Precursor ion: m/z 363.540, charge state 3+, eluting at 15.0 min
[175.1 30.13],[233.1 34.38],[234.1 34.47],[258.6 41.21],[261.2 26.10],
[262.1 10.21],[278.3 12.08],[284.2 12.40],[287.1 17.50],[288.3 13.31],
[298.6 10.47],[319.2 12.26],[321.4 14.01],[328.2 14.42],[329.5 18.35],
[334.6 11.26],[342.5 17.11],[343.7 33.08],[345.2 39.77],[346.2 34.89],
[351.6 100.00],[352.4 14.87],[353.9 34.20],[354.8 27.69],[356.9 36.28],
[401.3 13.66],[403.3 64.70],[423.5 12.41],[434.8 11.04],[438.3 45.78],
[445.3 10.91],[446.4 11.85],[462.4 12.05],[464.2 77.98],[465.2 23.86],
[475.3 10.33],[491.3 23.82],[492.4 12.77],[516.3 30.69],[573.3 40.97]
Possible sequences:
* KTQSGAIDIR [very high, 98%]
Chemical formula: C45H81N15O16 | Theoretical neutral mass: 1087.5986 Da | Matched intensity: 24% | Bond coverage: 5 of 9 | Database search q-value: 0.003 | Observed mass: 1087.598 Da
Labelled peaks: 175.1 (y1+); 278.3 (b6-H2O++); 288.3 (y2+); 343.7 (b7++); 401.3 (b8++); 403.3 (y3+); 445.3 (b4+); 516.3 (y4+); 573.3 (b6+)

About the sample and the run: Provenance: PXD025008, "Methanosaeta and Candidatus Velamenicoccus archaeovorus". Experimental condition: run type: fraction series; organism: Methanosaeta and Candidatus Velamenicoccus archaeovorus (enrichment culture); material: cells; medium: methanogenic medium with limonene as carbon source; fraction: gel slice 10. The proteins underwent trypsin digestion. Acquisition details: instrument LTQ Orbitrap Velos, fragmentation CID. Fragment masses are of low resolution, good to about 0.5 m/z.